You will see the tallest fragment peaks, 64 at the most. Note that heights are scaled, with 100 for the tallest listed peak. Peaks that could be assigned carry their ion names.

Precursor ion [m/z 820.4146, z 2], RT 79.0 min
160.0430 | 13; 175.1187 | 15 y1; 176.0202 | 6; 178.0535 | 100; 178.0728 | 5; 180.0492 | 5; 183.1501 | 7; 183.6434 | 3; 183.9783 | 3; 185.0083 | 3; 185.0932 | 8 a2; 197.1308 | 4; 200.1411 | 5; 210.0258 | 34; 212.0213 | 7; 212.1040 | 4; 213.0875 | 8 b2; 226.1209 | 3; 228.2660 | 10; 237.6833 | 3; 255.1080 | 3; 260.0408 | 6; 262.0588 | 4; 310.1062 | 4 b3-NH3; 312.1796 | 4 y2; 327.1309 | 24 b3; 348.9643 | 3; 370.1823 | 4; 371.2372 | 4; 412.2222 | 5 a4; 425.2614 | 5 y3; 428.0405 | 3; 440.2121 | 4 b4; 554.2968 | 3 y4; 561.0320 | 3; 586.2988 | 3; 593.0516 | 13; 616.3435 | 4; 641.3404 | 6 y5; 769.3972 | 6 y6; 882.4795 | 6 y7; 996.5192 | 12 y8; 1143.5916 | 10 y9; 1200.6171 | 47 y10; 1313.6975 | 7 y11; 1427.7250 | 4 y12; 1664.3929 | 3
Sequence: DPNIGFNIQSEIHR
Confidence: high
PTMs: none
Theoretical neutral mass: 1638.8114 Da
Error: +2.0 ppm
Matched intensity: 40%
Precursor neutral mass: 1638.815 Da
Order taken from the database: D1-P2

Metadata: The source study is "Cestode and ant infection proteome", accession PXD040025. Source species: Temnothorax nylanderi. Haemolymph in ammonium bicarbonate, reduced (DTT), alkylated (iodoacetamide), LysC/trypsin digested, C18 StageTip; nanoLC 50 cm C18, 90 min gradient, Orbitrap Exploris 480 Top20 DDA with HCD. The protease used was trypsin. Fragment ions were generated by HCD.